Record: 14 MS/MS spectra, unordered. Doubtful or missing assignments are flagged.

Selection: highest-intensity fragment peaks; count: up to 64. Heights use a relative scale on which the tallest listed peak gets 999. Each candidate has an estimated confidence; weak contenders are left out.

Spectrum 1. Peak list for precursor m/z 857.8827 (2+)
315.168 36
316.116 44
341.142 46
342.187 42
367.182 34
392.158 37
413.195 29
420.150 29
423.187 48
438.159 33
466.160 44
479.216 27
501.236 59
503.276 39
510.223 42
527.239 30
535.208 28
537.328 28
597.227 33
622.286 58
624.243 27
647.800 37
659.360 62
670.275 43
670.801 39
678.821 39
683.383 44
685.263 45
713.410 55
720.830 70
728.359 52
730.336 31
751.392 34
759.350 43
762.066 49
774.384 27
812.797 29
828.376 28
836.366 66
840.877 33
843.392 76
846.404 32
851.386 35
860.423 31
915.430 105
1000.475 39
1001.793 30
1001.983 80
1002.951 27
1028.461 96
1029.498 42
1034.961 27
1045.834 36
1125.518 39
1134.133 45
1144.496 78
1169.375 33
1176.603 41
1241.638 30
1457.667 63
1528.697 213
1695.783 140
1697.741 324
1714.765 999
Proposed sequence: ADATNVN[Deamidated]NWHWTER
Match probability: 0.35
Alternatives: ADATN[Deamidated]VNNWHWTER [0.20]
Same sequence; the site is what is uncertain.
What each peak is under the best match: y5 at 728.36, y7 at 1028.46, y10^2 at 678.82, y11 at 1457.67, y12 at 1528.70, y11-NH3^2 at 720.83, b4-H2O at 341.14, b7-NH3 at 670.28, precursor at 1714.77

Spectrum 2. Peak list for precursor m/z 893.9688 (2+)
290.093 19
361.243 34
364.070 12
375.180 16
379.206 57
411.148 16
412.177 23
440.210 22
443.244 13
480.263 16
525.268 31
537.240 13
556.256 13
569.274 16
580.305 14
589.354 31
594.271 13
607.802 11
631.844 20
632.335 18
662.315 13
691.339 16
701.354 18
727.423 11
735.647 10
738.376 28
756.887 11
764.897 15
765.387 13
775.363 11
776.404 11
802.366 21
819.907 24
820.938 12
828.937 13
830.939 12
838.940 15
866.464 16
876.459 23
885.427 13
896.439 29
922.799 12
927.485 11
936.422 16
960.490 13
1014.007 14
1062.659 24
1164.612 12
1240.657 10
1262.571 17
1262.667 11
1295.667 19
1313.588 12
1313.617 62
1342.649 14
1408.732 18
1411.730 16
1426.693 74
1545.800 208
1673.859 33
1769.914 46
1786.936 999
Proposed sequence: LQHLEN[Ammonia-loss]ELTHDIITK
Match probability: 0.70
What each peak is: y3 at 361.24, y5 at 589.35, y11 at 1295.67, y12 at 1408.73, y13 at 1545.80, y14 at 1673.86, b3 at 379.21, b8 at 960.49, b11 at 1313.62, b12 at 1426.69, y13-NH3^2 at 764.90, precursor at 1786.94

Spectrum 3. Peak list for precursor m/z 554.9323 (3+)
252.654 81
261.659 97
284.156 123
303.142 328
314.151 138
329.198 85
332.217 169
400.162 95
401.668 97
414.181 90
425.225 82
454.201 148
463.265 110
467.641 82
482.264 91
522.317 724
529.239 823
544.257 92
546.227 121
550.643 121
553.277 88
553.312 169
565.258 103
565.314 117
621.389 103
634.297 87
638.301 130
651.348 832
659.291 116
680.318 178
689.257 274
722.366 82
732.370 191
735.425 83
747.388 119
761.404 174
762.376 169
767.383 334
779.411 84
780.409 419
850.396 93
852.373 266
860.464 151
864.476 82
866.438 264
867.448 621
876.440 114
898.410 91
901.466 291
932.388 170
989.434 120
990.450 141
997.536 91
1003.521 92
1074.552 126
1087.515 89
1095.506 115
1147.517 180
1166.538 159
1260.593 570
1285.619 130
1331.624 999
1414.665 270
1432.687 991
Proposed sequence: MVTALGTHWHPEHF
Match probability: 0.99
What each peak is: y2 at 303.14, y4 at 529.24, y6 at 852.37, y7 at 989.43, y9 at 1147.52, y10 at 1260.59, y11 at 1331.62, y12 at 1432.69, y3-H2O at 414.18, y9-H2O^2 at 565.26, y12-H2O at 1414.67, b3-H2O at 314.15

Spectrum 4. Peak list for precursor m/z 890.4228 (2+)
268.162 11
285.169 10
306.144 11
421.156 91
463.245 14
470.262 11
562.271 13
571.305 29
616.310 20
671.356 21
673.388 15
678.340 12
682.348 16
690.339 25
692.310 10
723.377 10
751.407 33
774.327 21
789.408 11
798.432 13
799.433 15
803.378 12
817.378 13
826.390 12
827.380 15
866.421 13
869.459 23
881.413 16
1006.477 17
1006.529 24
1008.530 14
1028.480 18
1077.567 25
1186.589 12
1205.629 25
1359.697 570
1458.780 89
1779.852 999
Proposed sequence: C[Cysteinyl]VVPGQAHAQVTWHK
Match probability: 0.85
What each peak is: y3 at 470.26, y4 at 571.31, y6 at 798.43, y7 at 869.46, y8 at 1006.53, y9 at 1077.57, y10 at 1205.63, y12 at 1359.70, y13 at 1458.78, b3 at 421.16, b7 at 774.33, b14^2 at 817.38, y12-H2O^2 at 671.36, precursor-H2O^2 at 881.41, precursor at 1779.85

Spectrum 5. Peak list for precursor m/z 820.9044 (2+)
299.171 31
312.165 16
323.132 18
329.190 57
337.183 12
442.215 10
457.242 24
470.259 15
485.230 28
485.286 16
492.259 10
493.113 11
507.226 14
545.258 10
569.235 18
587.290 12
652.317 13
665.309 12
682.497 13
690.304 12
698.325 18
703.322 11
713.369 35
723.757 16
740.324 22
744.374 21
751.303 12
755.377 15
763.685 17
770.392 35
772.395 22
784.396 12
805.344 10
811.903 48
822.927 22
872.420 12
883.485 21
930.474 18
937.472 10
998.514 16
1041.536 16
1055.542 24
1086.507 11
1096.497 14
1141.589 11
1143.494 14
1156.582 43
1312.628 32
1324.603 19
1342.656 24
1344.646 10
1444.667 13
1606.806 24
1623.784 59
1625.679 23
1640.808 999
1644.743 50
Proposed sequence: GP[Oxidation]KGETGDLGPMGVPGR
Match probability: 0.65
What each peak is: y3 at 329.19, y5 at 485.29, y7 at 713.37, y8 at 770.39, y9 at 883.49, y10 at 998.51, y11 at 1055.54, y12 at 1156.58, y14 at 1342.66, b3 at 299.17, b5 at 485.23, b14 at 1312.63, y3-NH3 at 312.17, b8-H2O at 740.32, a5 at 457.24, precursor-H2O^2 at 811.90, precursor at 1640.81

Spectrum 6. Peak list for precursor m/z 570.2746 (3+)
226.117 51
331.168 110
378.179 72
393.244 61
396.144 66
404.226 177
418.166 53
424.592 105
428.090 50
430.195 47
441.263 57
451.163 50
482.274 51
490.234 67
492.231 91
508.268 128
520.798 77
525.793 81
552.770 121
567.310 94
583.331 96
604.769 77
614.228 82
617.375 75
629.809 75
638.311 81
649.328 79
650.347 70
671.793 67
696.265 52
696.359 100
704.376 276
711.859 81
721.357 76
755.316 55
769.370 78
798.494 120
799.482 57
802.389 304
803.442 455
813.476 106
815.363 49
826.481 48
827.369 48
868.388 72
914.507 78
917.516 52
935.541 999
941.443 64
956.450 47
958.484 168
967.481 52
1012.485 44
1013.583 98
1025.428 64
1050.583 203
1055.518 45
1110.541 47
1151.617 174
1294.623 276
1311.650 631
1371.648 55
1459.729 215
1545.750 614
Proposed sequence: YSFC[Carbamidomethyl]TDHT[Dehydrated]VLVQTR
Match probability: 0.80
What each peak is: y3 at 404.23, y7 at 798.49, y8 at 935.54, y9 at 1050.58, y9^2 at 525.79, y10 at 1151.62, y11 at 1311.65, y13 at 1545.75, y8-H2O at 917.52, y10-H2O^2 at 567.31, y11-NH3 at 1294.62, y12-NH3^2 at 721.36

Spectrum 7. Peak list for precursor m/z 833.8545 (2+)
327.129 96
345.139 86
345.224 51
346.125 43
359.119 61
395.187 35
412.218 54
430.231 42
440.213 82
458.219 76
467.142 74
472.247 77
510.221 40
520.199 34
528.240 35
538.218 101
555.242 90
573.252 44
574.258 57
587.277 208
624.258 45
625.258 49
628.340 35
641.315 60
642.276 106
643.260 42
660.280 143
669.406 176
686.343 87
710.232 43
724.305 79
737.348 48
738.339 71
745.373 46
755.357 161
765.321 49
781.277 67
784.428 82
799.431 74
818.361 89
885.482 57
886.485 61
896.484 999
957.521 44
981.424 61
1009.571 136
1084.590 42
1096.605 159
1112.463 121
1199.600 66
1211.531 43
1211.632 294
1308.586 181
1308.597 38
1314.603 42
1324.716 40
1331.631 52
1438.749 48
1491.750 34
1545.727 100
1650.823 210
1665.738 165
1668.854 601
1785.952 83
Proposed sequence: NN[Deamidated]EPVMYTYDEYK
Match probability: 0.65
Alternatives: N[Deamidated]NEPVMYTYDEYK [0.15]
Same sequence; the site is what is uncertain.
What each peak is under the best match: y6 at 818.36, y7 at 981.42, y8 at 1112.46, y9 at 1211.53, y10 at 1308.59, b3 at 359.12, b5 at 555.24, b5-NH3 at 538.22

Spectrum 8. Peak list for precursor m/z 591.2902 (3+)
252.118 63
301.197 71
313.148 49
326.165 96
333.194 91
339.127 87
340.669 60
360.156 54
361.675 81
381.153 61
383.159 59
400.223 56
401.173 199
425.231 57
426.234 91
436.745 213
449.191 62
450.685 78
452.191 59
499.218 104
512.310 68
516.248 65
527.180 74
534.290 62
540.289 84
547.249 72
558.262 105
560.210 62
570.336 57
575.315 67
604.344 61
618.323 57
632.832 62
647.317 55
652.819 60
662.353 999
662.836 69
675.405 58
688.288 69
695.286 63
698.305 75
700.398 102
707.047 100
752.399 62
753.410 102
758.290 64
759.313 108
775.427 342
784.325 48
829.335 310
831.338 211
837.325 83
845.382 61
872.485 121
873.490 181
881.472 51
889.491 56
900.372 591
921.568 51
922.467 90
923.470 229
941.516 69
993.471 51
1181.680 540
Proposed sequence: C[Cysteinyl]LIHDGAAPISLEWK
Match probability: 0.80
What each peak is: y2 at 333.19, y4 at 575.32, y5 at 662.35, y6 at 775.43, y7 at 872.49, y7^2 at 436.75, b3 at 449.19, b6 at 758.29, b7 at 829.34, b8 at 900.37, b8^2 at 450.69, b9^2 at 499.22, internal-HDGA at 381.15, internal-SLEW at 516.25

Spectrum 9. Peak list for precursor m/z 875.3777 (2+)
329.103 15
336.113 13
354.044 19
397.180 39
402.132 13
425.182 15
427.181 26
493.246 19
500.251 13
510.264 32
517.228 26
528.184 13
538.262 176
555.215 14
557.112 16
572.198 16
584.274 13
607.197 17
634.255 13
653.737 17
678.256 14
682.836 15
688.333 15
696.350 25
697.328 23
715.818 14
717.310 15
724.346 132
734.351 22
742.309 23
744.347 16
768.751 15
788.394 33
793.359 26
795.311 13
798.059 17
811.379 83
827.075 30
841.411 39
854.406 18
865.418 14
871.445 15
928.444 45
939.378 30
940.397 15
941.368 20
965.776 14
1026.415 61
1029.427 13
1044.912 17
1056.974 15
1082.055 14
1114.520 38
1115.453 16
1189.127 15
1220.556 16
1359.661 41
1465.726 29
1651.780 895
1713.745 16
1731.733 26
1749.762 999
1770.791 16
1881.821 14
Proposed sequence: GETHLWSPQVS[Phospho]EDGK
Match probability: 0.80
What each peak is: y8 at 939.38, y9 at 1026.42, b4 at 425.18, b5 at 538.26, b6 at 724.35, b7 at 811.38, y5-H3PO4 at 517.23, y7-H3PO4 at 744.35, y8-H3PO4 at 841.41, y9-H3PO4 at 928.44, y10-H3PO4 at 1114.52, y12-H3PO4^2 at 682.84, y13-H3PO4 at 1465.73, b7-H2O at 793.36, b7-H2O^2 at 397.18, a6 at 696.35, precursor at 1749.76

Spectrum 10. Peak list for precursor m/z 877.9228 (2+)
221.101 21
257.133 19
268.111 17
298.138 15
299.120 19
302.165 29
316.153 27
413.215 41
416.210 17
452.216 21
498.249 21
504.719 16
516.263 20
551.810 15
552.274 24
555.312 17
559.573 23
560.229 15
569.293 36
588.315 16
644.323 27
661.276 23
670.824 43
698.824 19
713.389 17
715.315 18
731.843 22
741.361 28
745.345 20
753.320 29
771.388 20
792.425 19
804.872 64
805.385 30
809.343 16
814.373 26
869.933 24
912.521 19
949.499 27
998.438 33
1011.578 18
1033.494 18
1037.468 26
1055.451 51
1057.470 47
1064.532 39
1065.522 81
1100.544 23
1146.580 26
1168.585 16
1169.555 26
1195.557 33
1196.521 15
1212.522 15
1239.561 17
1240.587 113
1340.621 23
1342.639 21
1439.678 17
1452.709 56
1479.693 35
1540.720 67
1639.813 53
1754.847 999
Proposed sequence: DVTVTAIGIGDMFHEK, carrying a sodium ion in place of a proton (+21.982 Da) at an undetermined site
Match probability: 0.90
What each peak is: y3 at 413.22, y8 at 998.44, y9 at 1055.45, y11 at 1239.56, y12 at 1340.62, y12^2 at 670.82, y13 at 1439.68, y14 at 1540.72, y15 at 1639.81, b3 at 316.15, b5 at 516.26, b11 at 1064.53, b12 at 1195.56, b13 at 1342.64, b14 at 1479.69, b15^2 at 804.87, y9-H2O at 1037.47, b3-H2O at 298.14, b5-H2O at 498.25, b6-H2O at 569.29, precursor at 1754.85

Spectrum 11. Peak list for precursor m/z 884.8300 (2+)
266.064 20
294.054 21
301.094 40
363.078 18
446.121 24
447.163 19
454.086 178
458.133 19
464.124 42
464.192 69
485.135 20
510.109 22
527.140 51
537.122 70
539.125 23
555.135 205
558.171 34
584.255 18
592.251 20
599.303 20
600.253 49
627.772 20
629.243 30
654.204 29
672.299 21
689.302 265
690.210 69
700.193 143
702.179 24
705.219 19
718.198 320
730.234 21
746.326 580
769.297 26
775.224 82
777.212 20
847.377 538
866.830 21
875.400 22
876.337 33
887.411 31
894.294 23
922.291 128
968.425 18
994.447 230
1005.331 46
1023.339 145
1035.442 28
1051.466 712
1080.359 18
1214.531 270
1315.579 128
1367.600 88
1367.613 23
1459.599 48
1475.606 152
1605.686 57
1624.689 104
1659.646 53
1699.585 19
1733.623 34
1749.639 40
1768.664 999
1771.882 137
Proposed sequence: C[Cysteinyl]AC[Carbamidomethyl]TYGFTGPQC[Carbamidomethyl]ER
Match probability: 0.85
What each peak is: y3 at 464.19, y4 at 592.25, y5 at 689.30, y6 at 746.33, y7 at 847.38, y8 at 994.45, y9 at 1051.47, y10 at 1214.53, y11 at 1315.58, y12 at 1475.61, b2 at 294.05, b3 at 454.09, b4 at 555.14, b5 at 718.20, b6 at 775.22, b7 at 922.29, b8 at 1023.34, b9 at 1080.36, y3-NH3 at 447.16, b4-H2O at 537.12, b5-H2O at 700.19, b8-H2O at 1005.33, a2 at 266.06, a4 at 527.14, a5 at 690.21, a7 at 894.29, precursor at 1768.66

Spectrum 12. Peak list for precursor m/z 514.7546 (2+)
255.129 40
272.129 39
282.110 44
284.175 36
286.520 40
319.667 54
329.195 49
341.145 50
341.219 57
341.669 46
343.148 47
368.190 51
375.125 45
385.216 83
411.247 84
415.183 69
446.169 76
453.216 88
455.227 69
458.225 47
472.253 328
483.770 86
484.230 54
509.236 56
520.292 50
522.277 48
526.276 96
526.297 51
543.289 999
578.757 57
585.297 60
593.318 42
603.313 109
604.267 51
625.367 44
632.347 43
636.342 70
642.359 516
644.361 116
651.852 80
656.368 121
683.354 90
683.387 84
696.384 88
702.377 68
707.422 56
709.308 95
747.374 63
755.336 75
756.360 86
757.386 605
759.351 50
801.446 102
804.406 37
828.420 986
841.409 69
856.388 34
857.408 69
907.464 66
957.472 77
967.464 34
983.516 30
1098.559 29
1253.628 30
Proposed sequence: AEADVASLN[Ammonia-loss]R
Match probability: 0.70
What each peak is: y3 at 385.22, y4 at 472.25, y5 at 543.29, y6 at 642.36, y8 at 828.42, y9 at 957.47, b3 at 272.13, b8 at 757.39, y3-NH3 at 368.19, y4-NH3 at 455.23, internal-EADV at 415.18

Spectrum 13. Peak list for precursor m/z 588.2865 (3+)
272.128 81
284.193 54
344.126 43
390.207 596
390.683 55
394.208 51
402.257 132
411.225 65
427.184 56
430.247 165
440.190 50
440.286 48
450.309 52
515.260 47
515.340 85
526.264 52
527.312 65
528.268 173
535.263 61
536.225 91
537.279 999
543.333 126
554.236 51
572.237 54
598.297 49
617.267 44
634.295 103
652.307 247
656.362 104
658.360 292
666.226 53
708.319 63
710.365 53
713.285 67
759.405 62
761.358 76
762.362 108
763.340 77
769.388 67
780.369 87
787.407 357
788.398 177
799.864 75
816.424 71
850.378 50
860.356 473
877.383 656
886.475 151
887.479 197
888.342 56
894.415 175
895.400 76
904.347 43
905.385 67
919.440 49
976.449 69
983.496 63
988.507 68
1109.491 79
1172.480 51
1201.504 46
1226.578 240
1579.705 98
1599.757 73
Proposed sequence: MKGLIDEVN[Ammonia-loss]QDFTNR
Match probability: 0.75
What each peak is: y3 at 390.21, y4 at 537.28, y5 at 652.31, y6 at 780.37, y6^2 at 390.68, y7 at 877.38, y8 at 976.45, b4 at 430.25, b5 at 543.33, b6 at 658.36, b7 at 787.41, b7^2 at 394.21, b8 at 886.48, b9 at 983.50, b11 at 1226.58, y5-H2O at 634.30, y6-H2O at 762.36, y6-NH3 at 763.34, y7-NH3 at 860.36, b7-H2O at 769.39, a4 at 402.26, a5 at 515.34, a7 at 759.41

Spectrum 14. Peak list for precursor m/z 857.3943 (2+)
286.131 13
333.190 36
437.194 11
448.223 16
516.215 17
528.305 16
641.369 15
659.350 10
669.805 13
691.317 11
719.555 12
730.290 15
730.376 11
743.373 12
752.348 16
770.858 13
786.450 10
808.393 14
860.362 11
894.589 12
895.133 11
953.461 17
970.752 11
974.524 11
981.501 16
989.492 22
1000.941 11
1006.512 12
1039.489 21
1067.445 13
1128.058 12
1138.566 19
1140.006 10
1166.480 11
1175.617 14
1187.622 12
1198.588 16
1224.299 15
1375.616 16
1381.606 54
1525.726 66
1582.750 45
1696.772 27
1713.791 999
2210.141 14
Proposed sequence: MGPTELLIEMEDWK, carrying a sodium ion in place of a proton (+21.982 Da) at an undetermined site
Match probability: 0.40
What each peak is: y2 at 333.19, y3 at 448.22, y5 at 730.29, y9 at 1198.59, y12 at 1525.73, y13 at 1582.75, b5 at 516.22, b12 at 1381.61, precursor at 1713.79

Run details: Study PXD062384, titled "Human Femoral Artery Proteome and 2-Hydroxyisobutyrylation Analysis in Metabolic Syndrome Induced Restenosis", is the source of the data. organism=Homo sapiens. Peptides were produced with trypsin as the protease. Measurements were performed with timsTOF Pro as the instrument. These are deconvoluted peaks, so an ion of higher charge, the precursor included, can appear at its 1+ m/z.